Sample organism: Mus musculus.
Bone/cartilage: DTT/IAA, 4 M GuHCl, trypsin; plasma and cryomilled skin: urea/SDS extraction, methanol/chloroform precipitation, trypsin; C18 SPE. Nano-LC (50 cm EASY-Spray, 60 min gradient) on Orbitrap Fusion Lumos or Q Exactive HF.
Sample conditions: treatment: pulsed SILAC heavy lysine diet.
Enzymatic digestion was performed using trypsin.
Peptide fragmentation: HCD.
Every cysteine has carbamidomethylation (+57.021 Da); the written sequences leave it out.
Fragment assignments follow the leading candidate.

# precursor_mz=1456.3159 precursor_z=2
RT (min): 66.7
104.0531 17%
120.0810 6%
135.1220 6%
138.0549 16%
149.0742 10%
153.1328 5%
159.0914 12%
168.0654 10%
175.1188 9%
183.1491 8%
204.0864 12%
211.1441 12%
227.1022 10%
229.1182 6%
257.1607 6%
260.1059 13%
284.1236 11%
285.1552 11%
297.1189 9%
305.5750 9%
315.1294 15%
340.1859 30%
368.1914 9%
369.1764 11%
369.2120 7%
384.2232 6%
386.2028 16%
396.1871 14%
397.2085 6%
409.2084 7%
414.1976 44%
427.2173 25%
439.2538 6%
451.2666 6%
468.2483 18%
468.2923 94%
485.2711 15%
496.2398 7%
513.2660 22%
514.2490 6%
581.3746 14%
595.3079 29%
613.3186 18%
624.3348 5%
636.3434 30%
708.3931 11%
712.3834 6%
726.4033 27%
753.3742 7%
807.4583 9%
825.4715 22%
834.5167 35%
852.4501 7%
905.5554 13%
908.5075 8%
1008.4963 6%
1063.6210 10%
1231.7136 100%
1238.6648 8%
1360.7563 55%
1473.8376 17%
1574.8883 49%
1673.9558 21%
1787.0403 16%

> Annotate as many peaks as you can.
175.1188 y1+; 468.2923 y4+; 581.3746 y5+; 834.5167 y8+; 905.5554 y9+; 1063.6210 y11+; 1231.7136 y13+; 1360.7563 y14+; 1473.8376 y15+; 1574.8883 y16+; 1673.9558 y17+; 1787.0403 y18+; 229.1182 b2+; 414.1976 b5+; 513.2660 b6+; 852.4501 b9+; 1238.6648 b13+; 257.1607 y2-NH3+; 451.2666 y4-NH3+; 396.1871 b5-H2O+; 1008.4963 b11-H2O+; 386.2028 a5+; 485.2711 a6+; 183.1491 internal-PL-CO; 211.1441 internal-PL; 227.1022 internal-EP; 285.1552 internal-GGAV; 315.1294 internal-EGGA; 340.1859 internal-PLE; 427.2173 internal-PLES; 439.2538 internal-VPLE; 514.2490 internal-PLESS; 613.3186 internal-PLESSV

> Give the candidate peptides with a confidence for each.
  VEGGAVPLESSVLVTIEPAGTAPGVIPPVR (99%)

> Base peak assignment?
That peak, m/z 1231.7136, is y13+: the last 13 residues (PAGTAPGVIPPVR), charge 1+.

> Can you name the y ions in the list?
y1, y4, y5, y8, y9, y11, y13, y14, y15, y16, y17 and y18.